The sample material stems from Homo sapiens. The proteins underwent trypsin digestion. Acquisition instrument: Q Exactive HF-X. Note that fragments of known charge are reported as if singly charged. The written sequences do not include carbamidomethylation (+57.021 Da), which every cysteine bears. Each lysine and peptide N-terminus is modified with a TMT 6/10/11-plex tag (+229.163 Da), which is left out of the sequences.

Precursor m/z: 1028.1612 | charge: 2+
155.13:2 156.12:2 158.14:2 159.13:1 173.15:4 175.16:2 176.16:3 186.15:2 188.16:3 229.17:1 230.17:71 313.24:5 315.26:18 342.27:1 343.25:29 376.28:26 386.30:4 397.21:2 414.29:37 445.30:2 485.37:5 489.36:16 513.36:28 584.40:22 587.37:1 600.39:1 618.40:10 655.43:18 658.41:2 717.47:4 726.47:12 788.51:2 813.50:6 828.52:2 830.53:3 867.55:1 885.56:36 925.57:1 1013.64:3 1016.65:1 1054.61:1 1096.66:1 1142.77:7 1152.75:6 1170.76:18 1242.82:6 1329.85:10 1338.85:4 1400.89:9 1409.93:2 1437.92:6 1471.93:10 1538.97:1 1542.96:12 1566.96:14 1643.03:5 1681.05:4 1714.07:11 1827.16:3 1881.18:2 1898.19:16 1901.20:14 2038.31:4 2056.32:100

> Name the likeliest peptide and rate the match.
IAVAAASKPAVEIK - confident, 99%

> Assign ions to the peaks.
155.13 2 ?
156.12 2 ?
158.14 2 ?
159.13 1 ?
173.15 4 ?
175.16 2 ?
176.16 3 ?
186.15 2 ?
188.16 3 ?
229.17 1 ?
230.17 71 intact tag
313.24 5 ?
315.26 18 a1
342.27 1 ?
343.25 29 b1
376.28 26 y1
386.30 4 a2
397.21 2 internal PAVE
414.29 37 b2
445.30 2 internal SK
485.37 5 a3
489.36 16 y2
513.36 28 b3
584.40 22 b4
587.37 1 internal AASK
600.39 1 y3-18
618.40 10 y3
655.43 18 b5
658.41 2 ?
717.47 4 y4
726.47 12 b6
788.51 2 y5
813.50 6 b7
828.52 2 ?
830.53 3 ?
867.55 1 y6-18
885.56 36 y6
925.57 1 ?
1013.64 3 ?
1016.65 1 ?
1054.61 1 ?
1096.66 1 ?
1142.77 7 a8
1152.75 6 b8-18
1170.76 18 b8
1242.82 6 y7
1329.85 10 y8
1338.85 4 b10
1400.89 9 y9
1409.93 2 a11
1437.92 6 b11
1471.93 10 y10
1538.97 1 a12
1542.96 12 y11
1566.96 14 b12
1643.03 5 ?
1681.05 4 ?
1714.07 11 ?
1827.16 3 ?
1881.18 2 ?
1898.19 16 ?
1901.20 14 ?
2038.31 4 ?
2056.32 100 ?

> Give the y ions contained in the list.
y1, y2, y3, y4, y5, y6, y7, y8, y9, y10 and y11.

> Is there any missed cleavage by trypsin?
None.